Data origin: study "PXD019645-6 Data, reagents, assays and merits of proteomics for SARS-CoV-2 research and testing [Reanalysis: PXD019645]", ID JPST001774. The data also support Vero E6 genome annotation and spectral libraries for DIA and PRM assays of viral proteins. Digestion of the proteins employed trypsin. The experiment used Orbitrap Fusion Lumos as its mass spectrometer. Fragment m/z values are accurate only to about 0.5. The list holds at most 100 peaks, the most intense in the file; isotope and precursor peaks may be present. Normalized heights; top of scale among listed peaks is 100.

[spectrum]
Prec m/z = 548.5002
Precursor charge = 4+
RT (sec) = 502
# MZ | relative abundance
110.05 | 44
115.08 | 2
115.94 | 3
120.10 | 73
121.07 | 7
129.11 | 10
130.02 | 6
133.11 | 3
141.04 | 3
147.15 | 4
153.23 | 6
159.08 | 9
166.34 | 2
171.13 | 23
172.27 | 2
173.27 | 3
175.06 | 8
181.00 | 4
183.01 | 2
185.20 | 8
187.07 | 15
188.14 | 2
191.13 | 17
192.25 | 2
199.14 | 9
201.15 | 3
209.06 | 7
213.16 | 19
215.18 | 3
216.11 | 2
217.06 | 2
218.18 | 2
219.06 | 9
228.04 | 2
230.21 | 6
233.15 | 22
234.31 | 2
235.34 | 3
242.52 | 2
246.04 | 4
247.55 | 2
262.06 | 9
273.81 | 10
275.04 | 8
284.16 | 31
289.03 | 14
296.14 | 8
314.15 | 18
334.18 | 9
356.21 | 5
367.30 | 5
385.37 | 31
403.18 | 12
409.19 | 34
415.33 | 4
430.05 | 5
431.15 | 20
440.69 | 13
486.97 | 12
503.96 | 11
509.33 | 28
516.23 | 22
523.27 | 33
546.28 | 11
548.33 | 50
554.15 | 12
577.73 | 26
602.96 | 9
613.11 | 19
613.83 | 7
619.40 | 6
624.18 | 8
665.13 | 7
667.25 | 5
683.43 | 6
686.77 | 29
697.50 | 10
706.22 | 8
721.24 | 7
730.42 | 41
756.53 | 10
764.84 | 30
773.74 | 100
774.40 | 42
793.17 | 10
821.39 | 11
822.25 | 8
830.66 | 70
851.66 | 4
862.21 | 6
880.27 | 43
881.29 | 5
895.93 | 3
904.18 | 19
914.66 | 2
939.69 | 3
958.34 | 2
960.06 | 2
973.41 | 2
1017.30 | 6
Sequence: TPDAFISSFAHHSSC(+57.02)HFSR - very strong, 99%
PTMs: carbamidomethylation on C15; Chemical formula: C96H135N29O29S; Calculated mass: 2189.9701 Da; Precursor error: +0.7 ppm; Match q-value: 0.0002; Neutral mass: 2189.972 Da; Residues whose order the peaks leave open: none
Marked peaks: 175.06 y1, 262.06 y2, 409.19 y3, 546.28 y4, 273.81 y4++, 706.22 y5, 793.17 y6, 880.27 y7, 440.69 y7++, 1017.30 y8, 509.33 y8++, 577.73 y9++, 613.11 y10++, 686.77 y11++, 730.42 y12++, 773.74 y13++, 830.66 y14++, 554.15 y14+++, 904.18 y15++, 697.50 y18+++, 199.14 b2, 314.15 b3, 296.14 b3-H2O, 171.13 a2, 385.37 b4 or y9+++, 110.05 immonium H, 120.10 immonium F, 881.29 y7 13C